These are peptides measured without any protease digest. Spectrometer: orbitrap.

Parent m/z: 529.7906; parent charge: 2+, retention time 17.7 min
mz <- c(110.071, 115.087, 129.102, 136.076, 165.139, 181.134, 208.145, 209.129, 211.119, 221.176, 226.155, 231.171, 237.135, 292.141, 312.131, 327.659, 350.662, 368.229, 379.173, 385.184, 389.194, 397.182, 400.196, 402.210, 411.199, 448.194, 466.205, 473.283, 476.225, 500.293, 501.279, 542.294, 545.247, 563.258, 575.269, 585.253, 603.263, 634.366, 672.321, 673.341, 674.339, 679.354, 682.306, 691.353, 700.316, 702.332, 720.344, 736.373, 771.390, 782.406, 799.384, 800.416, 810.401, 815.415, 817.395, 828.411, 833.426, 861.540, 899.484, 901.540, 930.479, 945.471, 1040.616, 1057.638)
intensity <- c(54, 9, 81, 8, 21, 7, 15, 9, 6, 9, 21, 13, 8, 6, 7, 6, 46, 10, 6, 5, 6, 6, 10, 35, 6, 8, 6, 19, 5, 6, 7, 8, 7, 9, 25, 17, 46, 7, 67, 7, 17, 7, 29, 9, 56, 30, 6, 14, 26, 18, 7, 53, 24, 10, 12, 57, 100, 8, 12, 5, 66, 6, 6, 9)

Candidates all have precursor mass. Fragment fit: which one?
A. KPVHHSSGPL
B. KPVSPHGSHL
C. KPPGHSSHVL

Answer: C
The number of matched b and y ions is 3 for A, 3 for B and 10 for C.

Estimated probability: 99%
Annotated peaks: imm(H) (110.071), b2-H2O (208.145), b2-NH3 (209.129), b2 (226.155), y2 (231.171), int(PGH) (292.141), int(HSS) (312.131), y3 (368.229), int(PGHS) (379.173), int(PPGH) (389.194), int(SSHV) (411.199), int(PGHSS) (466.205), int(PPGHS) (476.225), y5 (542.294), int(PPGHSS) (563.258), int(PGHSSH) (603.263), b7-H2O (673.341), y6 (679.354), b7 (691.353), y7 (736.373), a8 (800.416), b8-H2O (810.401), y8-H2O (815.415), b8 (828.411), y8 (833.426), y9 (930.479)